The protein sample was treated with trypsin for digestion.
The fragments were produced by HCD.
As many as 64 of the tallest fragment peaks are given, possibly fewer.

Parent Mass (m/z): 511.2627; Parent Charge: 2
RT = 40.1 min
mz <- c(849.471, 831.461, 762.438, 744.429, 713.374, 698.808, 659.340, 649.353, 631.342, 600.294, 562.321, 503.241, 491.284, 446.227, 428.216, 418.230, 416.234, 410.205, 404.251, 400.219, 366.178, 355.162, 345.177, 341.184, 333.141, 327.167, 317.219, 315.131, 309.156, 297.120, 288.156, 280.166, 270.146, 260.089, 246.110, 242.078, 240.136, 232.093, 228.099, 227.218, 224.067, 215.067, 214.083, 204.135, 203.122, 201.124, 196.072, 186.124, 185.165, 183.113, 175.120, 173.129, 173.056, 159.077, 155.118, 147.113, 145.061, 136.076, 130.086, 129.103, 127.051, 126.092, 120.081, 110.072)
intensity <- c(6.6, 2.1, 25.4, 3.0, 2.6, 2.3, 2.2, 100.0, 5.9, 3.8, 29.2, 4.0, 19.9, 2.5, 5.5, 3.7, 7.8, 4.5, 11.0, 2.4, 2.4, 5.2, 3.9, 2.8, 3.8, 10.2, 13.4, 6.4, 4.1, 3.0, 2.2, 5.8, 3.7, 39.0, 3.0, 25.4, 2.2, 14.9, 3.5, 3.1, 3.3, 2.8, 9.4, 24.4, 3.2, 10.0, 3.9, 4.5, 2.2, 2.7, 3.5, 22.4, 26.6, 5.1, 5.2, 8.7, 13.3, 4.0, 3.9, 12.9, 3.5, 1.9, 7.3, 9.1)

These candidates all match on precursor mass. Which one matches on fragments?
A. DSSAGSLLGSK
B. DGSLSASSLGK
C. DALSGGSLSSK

(B)

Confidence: 99%
Fragment assignments:
m/z 129.103: y1-H2O
m/z 130.086: y1-NH3
m/z 145.061: a2
m/z 147.113: y1
m/z 159.077: internal-SA
m/z 173.056: b2
m/z 173.129: internal-SL-CO
m/z 183.113: internal-SL-H2O
m/z 186.124: y2-H2O
m/z 201.124: internal-SL
m/z 204.135: y2
m/z 228.099: internal-SAS-H2O
m/z 232.093: a3
m/z 242.078: b3-H2O
m/z 246.110: internal-SAS
m/z 260.089: b3
m/z 270.146: internal-SLS-H2O
m/z 288.156: internal-SLS
m/z 317.219: y3
m/z 333.141: internal-SASS
m/z 345.177: internal-GSLS
m/z 355.162: b4-H2O
m/z 404.251: y4
m/z 416.234: y9-H2O²⁺
m/z 491.284: y5
m/z 562.321: y6
m/z 631.342: y7-H2O
m/z 649.353: y7
m/z 744.429: y8-H2O
m/z 762.438: y8
m/z 831.461: y9-H2O
m/z 849.471: y9